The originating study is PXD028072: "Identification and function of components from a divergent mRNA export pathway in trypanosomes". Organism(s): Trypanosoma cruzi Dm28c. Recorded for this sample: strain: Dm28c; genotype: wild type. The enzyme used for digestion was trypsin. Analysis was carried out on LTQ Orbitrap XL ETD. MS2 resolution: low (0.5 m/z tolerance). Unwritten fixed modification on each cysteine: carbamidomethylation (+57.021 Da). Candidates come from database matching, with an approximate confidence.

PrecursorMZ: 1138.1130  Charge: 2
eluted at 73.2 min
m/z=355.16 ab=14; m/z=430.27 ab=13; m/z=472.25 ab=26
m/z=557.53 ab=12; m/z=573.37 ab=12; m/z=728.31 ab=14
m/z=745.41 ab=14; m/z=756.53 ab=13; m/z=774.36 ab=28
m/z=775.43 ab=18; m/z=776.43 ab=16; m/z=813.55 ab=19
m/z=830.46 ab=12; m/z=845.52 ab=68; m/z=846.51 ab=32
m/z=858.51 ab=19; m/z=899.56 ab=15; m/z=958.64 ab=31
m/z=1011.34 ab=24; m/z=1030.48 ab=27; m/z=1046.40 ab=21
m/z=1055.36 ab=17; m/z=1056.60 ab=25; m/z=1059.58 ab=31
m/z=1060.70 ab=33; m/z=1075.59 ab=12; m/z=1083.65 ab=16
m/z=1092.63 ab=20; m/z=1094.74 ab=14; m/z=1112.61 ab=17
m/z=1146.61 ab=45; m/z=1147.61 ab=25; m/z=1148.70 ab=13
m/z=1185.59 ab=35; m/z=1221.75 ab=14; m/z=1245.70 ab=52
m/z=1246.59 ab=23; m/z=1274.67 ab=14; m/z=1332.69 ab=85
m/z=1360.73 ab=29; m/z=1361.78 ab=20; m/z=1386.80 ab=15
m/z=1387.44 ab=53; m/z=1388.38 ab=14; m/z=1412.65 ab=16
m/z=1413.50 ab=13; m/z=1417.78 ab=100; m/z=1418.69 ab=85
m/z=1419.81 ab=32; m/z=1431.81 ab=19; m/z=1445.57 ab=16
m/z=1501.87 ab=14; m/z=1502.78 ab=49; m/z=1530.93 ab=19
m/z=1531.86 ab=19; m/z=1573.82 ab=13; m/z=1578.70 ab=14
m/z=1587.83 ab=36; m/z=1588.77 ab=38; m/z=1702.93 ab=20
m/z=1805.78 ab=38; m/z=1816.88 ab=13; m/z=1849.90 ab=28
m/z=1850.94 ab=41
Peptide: IAAGIFDGLGDVSTLADQTIVAK
How sure: 99%
PTMs: none
Molecular formula: C101H167N25O34
Calculated mass: 2274.2107 Da
Error: +0.3 ppm
Share of listed intensity explained: 50%
Source protein: Acetyl-coenzyme A synthetase (TCDM_08350, V5ASG2)
Protein positions: 645-667
Order not shown by the fragments: I1-I5, D17-T19, I20-K23
Fragment assignments: 430.27 y4, 573.37 b6, 728.31 b8-NH3, 745.41 b8, 774.36 y7, 830.46 a9, 845.52 y8, 846.51 y8 M+1, 858.51 b9, 958.64 y9, 1030.48 b11, 1059.58 y10, 1146.61 y11, 1147.61 y11 M+1, 1245.70 y12, 1246.59 y12 M+1, 1360.73 y13, 1361.78 y13 M+1, 1412.65 b15-H2O, 1413.50 b15-H2O M+1, 1417.78 y14, 1418.69 y14 M+1, 1501.87 b16, 1530.93 y15, 1531.86 y15 M+1, 1587.83 y16, 1702.93 y17, 1849.90 y18